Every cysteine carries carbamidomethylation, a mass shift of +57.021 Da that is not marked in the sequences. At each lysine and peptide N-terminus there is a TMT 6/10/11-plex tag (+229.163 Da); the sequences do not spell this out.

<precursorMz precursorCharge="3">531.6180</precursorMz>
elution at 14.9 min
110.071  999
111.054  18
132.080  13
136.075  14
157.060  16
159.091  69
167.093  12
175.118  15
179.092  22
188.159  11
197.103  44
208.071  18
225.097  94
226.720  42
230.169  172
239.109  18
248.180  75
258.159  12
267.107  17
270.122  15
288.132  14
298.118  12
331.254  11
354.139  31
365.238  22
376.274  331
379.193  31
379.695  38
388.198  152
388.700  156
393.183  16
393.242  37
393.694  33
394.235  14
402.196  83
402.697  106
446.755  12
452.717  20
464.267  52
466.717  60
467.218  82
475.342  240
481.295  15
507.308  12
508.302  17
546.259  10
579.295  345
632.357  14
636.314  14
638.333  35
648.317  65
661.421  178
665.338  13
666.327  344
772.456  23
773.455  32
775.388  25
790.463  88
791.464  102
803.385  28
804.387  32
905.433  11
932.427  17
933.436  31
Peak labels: immonium H 110.071, b3 579.295, b4 666.327, y1 376.274, y2 475.342, y3 661.421, cleaved tag 230.169, int. SH 225.097, y4 790.463, b5²⁺ 402.196, immonium W 159.091, b4-H2O 648.317, b6²⁺ 466.717, b2 464.267, int. SH-CO 197.103, a4 638.333, int. SHE 354.139, b5 803.385, a5 775.388, y4-H2O 772.456, a1 365.238, int. HE-CO 239.109, b6 932.427, int. HE 267.107, immonium Y 136.075
Candidates:
1. YADSHEWVK | 0.99
Chemical formula: C68[13C]8H111N15[15N]2O20
Share of listed intensity explained: 72%
Bonds covered: 7 of 8

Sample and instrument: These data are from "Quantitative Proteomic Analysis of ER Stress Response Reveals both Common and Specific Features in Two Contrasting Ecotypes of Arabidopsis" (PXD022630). Sampled organism(s): Arabidopsis thaliana. Recorded for this sample: material: whole seedlings. The enzyme used for digestion was trypsin. For these measurements the instrument was Q Exactive and fragmentation was done by HCD.